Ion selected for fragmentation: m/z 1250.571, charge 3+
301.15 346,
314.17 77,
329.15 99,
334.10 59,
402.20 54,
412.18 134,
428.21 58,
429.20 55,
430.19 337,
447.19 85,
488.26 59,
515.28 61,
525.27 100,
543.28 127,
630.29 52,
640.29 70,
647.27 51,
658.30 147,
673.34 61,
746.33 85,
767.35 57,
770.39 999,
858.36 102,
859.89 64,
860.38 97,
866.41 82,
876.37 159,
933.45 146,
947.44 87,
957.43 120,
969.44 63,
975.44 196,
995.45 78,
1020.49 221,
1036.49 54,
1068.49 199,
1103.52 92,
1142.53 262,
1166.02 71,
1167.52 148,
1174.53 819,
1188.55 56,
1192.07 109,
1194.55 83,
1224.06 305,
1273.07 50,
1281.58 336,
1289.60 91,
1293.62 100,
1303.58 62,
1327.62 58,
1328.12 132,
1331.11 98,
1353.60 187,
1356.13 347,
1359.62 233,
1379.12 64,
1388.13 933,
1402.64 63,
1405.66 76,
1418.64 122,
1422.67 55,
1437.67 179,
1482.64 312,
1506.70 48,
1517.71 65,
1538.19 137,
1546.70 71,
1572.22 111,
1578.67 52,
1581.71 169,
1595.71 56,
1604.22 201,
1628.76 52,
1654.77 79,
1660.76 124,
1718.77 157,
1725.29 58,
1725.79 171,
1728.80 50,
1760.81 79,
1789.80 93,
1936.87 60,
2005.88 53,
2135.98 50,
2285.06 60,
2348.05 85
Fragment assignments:
488.26,y4
673.34,y7
770.39,y8
933.45,y9
1020.49,y10
1167.52,y11
1353.60,y12
1482.64,y13
1581.71,y14
1718.77,y15
859.89,y15(2+)
1789.80,y16
1936.87,y17
2135.98,y19
1068.49,y19(2+)
2348.05,y21
1174.53,y21(2+)
1224.06,y22(2+)
1281.58,y23(2+)
1331.11,y24(2+)
1359.62,y25(2+)
1388.13,y26(2+)
1437.67,y27(2+)
1546.70,y28(2+)
1604.22,y29(2+)
1660.76,y30(2+)
1725.29,y31(2+)
1760.81,y32(2+)
301.15,b3
430.19,b4
543.28,b5
658.30,b6
876.37,b7
975.44,b8
1188.55,b11
1303.58,b12
1402.64,b13
1103.52,y11-64
1289.60,y12-64
1418.64,y13-64
1517.71,y14-64
1654.77,y15-64
1036.49,y19-64(2+)
1142.53,y21-64(2+)
1166.02,y21-17(2+)
1192.07,y22-64(2+)
1273.07,y23-17(2+)
1327.62,y25-64(2+)
1356.13,y26-64(2+)
1379.12,y26-18(2+)
1405.66,y27-64(2+)
1538.19,y28-17(2+)
1572.22,y29-64(2+)
1595.71,y29-17(2+)
1628.76,y30-64(2+)
1728.80,y32-64(2+)
412.18,b4-18
525.27,b5-18
640.29,b6-18
858.36,b7-18
957.43,b8-18
402.20,a4
515.28,a5
947.44,a8
314.17,int(AEL)
329.15,int(QAE)
334.10,int(DW[Dioxidation])
429.20,int(AELD)
447.19,int(LDW[Dioxidation])
630.29,int(PDAQFA)
860.38,y15(2+)+i
1328.12,y25-64(2+)+i
1725.79,y31(2+)+i
ID: TQAELDW[Dioxidation]VGGVDVPDAQFAHVEWM[Oxidation]SYPGGAQNAR
Confidence in the match: 90%
Molecular formula: C164H237N45O55S
Bond coverage: 25 of 33
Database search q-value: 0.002
Protein match: Rhodanese-like domain-containing protein (H16_A2336, Q0K989)
Position in protein: 48-81
Organism: Cupriavidus necator
Observed mass: 3748.691 Da
Residues whose order the peaks leave open: T1-Q2, P14-D15, A16-Q17, G28-A30, Q31-R34

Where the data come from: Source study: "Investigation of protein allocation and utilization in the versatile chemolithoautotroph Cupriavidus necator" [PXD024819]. The specimen is from Cupriavidus necator H16. Experimental condition: strain: H16 (DSM 428); genome: GCA_000009285.2; material: whole cells; setting: chemostat steady state; medium: minimal medium, ammonium limitation (fructose carbon source); dilution rate: 0.25 per hour. Protein cleavage by trypsin. The measurements used Q Exactive HF as the mass spectrometer and HCD for fragmentation.